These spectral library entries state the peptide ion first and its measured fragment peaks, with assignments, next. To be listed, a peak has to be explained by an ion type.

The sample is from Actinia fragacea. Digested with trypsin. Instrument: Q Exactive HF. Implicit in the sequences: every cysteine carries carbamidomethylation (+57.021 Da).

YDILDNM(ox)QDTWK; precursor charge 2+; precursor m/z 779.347
101.071 96 imm(Q)
129.102 256 y1-H2O
130.086 106 y1-NH3
136.075 713 imm(Y)
147.112 282 y1
159.091 168 imm(W)
251.101 287 a2
279.096 999 b2
333.191 174 y2
364.185 105 a3
392.180 377 b3
434.237 187 y3
549.265 129 y4
677.322 99 y5
874.401 163 y7-CH4SO
938.398 271 y7
989.427 383 y8-CH4SO
1053.426 553 y8
1102.511 337 y9-CH4SO
1166.511 373 y9
Confidence in the match: firm

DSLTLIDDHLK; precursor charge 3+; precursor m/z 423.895
110.071 217 imm(H)
129.102 360 y1-H2O
130.086 188 y1-NH3
147.112 281 y1
175.070 776 a2
203.065 336 b2
260.196 180 y2
298.139 104 b3-H2O
368.119 284 int(DDH)
370.698 115 y6 2+
397.254 236 y3
399.186 137 b4-H2O
417.196 83 b4
427.239 82 y7 2+
481.199 312 int(IDDH)
512.278 223 y4
609.295 100 y5-H2O
627.307 685 y5
740.389 999 y6
853.473 245 y7
954.516 101 y8
Confidence in the match: firm

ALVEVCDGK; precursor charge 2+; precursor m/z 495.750
102.055 77 imm(E)
129.102 240 y1-H2O
130.086 151 y1-NH3
133.042 134 imm(C(cam))
147.112 143 y1
157.133 919 a2
185.128 619 b2
186.123 999 y2-H2O
204.133 240 y2
284.195 65 b3
319.160 152 y3
328.184 67 int(VEV)
375.130 60 int(VCD)
479.190 352 y4
578.257 461 y5
689.291 152 y6-H2O
707.299 556 y6
806.367 709 y7
Confidence in the match: firm

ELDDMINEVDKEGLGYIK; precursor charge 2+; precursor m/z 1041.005
104.053 134 imm(M)
129.102 288 y1-H2O
130.086 203 y1-NH3
136.075 178 imm(Y)
147.112 331 y1
215.138 276 a2
243.134 158 b2
260.196 295 y2
340.149 154 b3-H2O
362.100 173 int(DDM)
455.175 785 b4-H2O
473.185 505 b4
480.279 323 y4
586.214 290 b5-H2O
604.225 431 b5
650.384 358 y6
779.422 283 y7
804.908 165 y14 2+
907.519 345 y8
919.934 370 y16 2+
1022.543 475 y9
1031.995 346 p-H2O 2+
1121.611 402 y10
1250.657 202 y11
1364.702 999 y12
1460.739 169 y13-NH3
1477.777 247 y13
1821.819 154 b16
Confidence in the match: firm